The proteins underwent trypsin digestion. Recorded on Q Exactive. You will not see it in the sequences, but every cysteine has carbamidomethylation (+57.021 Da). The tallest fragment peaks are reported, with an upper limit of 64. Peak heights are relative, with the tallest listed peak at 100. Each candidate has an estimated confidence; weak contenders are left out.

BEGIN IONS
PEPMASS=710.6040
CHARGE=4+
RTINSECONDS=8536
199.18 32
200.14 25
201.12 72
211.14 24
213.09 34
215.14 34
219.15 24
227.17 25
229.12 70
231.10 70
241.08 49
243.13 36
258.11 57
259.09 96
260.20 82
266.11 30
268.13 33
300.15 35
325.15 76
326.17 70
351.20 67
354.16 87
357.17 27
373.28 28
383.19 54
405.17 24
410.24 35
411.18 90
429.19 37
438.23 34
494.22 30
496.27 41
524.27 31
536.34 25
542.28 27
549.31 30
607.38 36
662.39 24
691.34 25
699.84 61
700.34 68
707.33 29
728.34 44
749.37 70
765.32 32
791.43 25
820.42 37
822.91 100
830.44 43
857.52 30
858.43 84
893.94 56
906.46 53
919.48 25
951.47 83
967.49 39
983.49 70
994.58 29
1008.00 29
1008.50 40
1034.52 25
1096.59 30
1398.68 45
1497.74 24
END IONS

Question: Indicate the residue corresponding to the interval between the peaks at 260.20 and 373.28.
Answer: The step is 113.08; leucine or isoleucine (L/I) has residue mass 113.08 and matches it.

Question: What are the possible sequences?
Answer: EELGIEGPIDAAFVCEDHHIAYIIK 99%

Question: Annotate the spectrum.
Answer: 199.18 (int. II-CO), 201.12 (int. ID-CO), 211.14 (int. PI), 215.14 (int. EL-CO), 227.17 (int. II), 229.12 (int. ID), 231.10 (a2), 241.08 (b2-H2O), 243.13 (int. EL), 258.11 (int. DAA), 259.09 (b2), 260.20 (y2), 300.15 (int. ELG), 326.17 (int. PID), 354.16 (b3-H2O), 357.17 (int. GIEG), 373.28 (y3), 383.19 (int. GPID), 405.17 (int. DAAF), 411.18 (b4-H2O), 429.19 (b4), 524.27 (b5-H2O), 536.34 (y4), 542.28 (b5), 607.38 (y5), 699.84 (y11++), 700.34 (a7), 728.34 (b7), 749.37 (y12++), 822.91 (y13++), 857.52 (y7), 858.43 (y14++), 893.94 (y15++), 951.47 (y16++), 994.58 (y8), 1008.00 (y17++), 1008.50 (y17++ isotope), 1398.68 (y11), 1497.74 (y12)

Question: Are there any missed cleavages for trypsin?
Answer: None were missed.

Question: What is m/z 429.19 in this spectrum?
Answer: Ion: b4. m/z: 429.19. Corresponds to the first 4 residues (EELG), charge 1+.

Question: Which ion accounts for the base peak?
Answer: The peak at m/z 822.91 comes from y13++, that is, the last 13 residues (FVCEDHHIAYIIK), charge 2+.